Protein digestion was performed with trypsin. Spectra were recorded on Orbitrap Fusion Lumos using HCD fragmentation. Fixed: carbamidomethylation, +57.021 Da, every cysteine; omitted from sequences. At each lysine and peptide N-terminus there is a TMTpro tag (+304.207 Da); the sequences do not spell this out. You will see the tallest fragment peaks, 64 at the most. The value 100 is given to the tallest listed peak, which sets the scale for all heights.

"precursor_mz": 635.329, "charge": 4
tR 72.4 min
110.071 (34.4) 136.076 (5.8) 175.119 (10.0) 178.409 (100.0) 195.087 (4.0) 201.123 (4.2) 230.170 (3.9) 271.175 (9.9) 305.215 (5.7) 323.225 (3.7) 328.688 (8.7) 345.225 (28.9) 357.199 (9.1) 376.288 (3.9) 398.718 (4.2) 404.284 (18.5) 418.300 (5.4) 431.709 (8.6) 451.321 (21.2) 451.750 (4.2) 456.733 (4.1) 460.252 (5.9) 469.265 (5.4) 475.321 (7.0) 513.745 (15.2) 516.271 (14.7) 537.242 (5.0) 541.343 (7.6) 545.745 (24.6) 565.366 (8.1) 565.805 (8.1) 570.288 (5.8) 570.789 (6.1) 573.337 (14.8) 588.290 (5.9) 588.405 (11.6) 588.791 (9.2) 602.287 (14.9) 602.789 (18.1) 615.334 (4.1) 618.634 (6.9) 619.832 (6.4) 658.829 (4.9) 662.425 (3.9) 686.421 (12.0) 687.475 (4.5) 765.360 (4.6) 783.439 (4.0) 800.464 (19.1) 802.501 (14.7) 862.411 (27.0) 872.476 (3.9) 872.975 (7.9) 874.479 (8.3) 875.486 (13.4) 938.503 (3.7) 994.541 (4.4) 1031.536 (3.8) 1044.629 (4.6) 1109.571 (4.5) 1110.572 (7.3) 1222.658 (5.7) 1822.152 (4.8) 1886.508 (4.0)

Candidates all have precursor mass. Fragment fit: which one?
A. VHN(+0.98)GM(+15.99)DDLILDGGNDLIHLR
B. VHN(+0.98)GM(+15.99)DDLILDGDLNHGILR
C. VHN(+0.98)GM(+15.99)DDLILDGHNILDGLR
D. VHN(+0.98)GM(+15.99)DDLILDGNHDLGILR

Choice C, VHN(+0.98)GM(+15.99)DDLILDGHNILDGLR. Matched b and y ions per candidate: 13 for A, 13 for B, 18 for C and 14 for D.

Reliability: high, 99%
Matched peaks:
- 175.12: y1
- 345.23: y3
- 460.25: y4
- 573.34: y5
- 686.42: y6
- 800.46: y7
- 469.27: y8++
- 994.54: y9
- 1109.57: y10
- 1222.66: y11
- 404.28: b1
- 541.34: b2
- 271.18: b2++
- 328.69: b3++
- 357.20: b4++
- 545.75: b7++
- 602.29: b8++
- 658.83: b9++
- 783.44: y7-NH3
- 376.29: a1
- 110.07: Imm-H
- 305.22: intact tag
- 602.79: b8++ iso1